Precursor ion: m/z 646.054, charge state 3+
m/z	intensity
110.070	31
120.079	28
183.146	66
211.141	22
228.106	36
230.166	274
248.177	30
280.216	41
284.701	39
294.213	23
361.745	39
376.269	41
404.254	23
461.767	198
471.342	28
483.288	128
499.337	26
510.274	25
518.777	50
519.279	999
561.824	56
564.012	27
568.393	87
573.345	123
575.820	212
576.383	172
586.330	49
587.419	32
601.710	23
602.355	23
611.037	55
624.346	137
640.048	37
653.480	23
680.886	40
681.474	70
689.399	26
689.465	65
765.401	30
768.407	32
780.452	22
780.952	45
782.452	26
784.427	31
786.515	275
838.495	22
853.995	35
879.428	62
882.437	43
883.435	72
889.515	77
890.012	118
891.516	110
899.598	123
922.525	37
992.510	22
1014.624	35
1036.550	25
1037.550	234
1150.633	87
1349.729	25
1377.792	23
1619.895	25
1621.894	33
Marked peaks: 576.383: y3 | 689.465: y4 | 786.515: y5 | 899.598: y6 | 1014.624: y7 | 1349.729: y10 | 587.419: b1 | 294.213: b1++ | 404.254: b3++ | 922.525: b4 | 461.767: b4++ | 1037.550: b5 | 519.279: b5++ | 1150.633: b6 | 575.820: b6++ | 624.346: b7++ | 680.886: b8++ | 510.274: b5-H2O++ | 640.048: parent-H2O+++ | 183.146: internal LP-CO | 211.141: internal LP | 471.342: internal IK[+229.1629] | 568.393: internal PIK[+229.1629] | 681.474: internal LPIK[+229.1629] | 230.166: cleaved tag
Candidate: [+229.1629]-K[+229.1629]YGDDLPIK[+229.1629]LS, confident
Share of listed intensity explained: 66% | Backbone bonds with an ion: 7 of 10 | Species: Mus musculus | Residues whose order the peaks leave open: Y2-G3, K9-S11

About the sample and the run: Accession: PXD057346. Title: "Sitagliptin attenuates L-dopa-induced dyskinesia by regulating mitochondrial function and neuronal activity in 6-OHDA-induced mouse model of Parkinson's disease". The biological source of the sample is Mus musculus. Experimental condition: run type: fraction series; material: striatum; mixed conditions: vehicle + L-dopa and sitagliptin + L-dopa; fraction: fraction 11. The peptides result from digestion with trypsin. Fragment spectra were generated by HCD and measured on Orbitrap Exploris 240.